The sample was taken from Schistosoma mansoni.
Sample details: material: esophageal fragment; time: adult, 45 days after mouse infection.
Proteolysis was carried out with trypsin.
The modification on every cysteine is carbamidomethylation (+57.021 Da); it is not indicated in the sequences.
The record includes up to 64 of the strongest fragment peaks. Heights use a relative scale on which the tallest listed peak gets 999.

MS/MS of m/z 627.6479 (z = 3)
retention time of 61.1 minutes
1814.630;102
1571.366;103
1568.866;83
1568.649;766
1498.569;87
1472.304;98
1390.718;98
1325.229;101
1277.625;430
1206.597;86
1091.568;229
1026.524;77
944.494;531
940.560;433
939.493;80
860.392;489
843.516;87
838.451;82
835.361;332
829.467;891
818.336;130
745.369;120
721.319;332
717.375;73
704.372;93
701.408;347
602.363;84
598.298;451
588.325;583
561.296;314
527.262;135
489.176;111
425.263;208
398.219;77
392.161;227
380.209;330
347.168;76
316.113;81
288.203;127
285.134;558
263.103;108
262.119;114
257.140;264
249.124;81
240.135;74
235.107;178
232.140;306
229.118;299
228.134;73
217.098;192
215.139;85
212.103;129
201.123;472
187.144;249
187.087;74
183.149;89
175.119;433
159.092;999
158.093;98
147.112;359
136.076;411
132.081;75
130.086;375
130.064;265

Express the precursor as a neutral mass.
By the relation M = (m/z − 1.00728) × 3, M is 1879.922 Da.

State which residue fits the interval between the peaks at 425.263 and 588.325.
The match is tyrosine (Y): gap 163.062, residue mass 163.063.

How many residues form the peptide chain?
16 residues long.

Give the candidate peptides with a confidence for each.
FNQTLADFDGAIYHLR
Confidence in the match: near certain

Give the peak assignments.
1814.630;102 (unassigned)
1571.366;103 (unassigned)
1568.866;83 (unassigned)
1568.649;766 (unassigned)
1498.569;87 (unassigned)
1472.304;98 (unassigned)
1390.718;98 (y12)
1325.229;101 (unassigned)
1277.625;430 (y11)
1206.597;86 (y10)
1091.568;229 (y9)
1026.524;77 (unassigned)
944.494;531 (y8)
940.560;433 (unassigned)
939.493;80 (unassigned)
860.392;489 (unassigned)
843.516;87 (unassigned)
838.451;82 (unassigned)
835.361;332 (unassigned)
829.467;891 (y7)
818.336;130 (unassigned)
745.369;120 (unassigned)
721.319;332 (unassigned)
717.375;73 (unassigned)
704.372;93 (unassigned)
701.408;347 (y5)
602.363;84 (unassigned)
598.298;451 (unassigned)
588.325;583 (y4)
561.296;314 (unassigned)
527.262;135 (unassigned)
489.176;111 (unassigned)
425.263;208 (y3)
398.219;77 (unassigned)
392.161;227 (unassigned)
380.209;330 (unassigned)
347.168;76 (unassigned)
316.113;81 (unassigned)
288.203;127 (y2)
285.134;558 (unassigned)
263.103;108 (unassigned)
262.119;114 (b2)
257.140;264 (unassigned)
249.124;81 (unassigned)
240.135;74 (unassigned)
235.107;178 (unassigned)
232.140;306 (unassigned)
229.118;299 (unassigned)
228.134;73 (unassigned)
217.098;192 (unassigned)
215.139;85 (unassigned)
212.103;129 (unassigned)
201.123;472 (unassigned)
187.144;249 (unassigned)
187.087;74 (unassigned)
183.149;89 (unassigned)
175.119;433 (y1)
159.092;999 (unassigned)
158.093;98 (y1-NH3)
147.112;359 (unassigned)
136.076;411 (imm(Y))
132.081;75 (unassigned)
130.086;375 (unassigned)
130.064;265 (unassigned)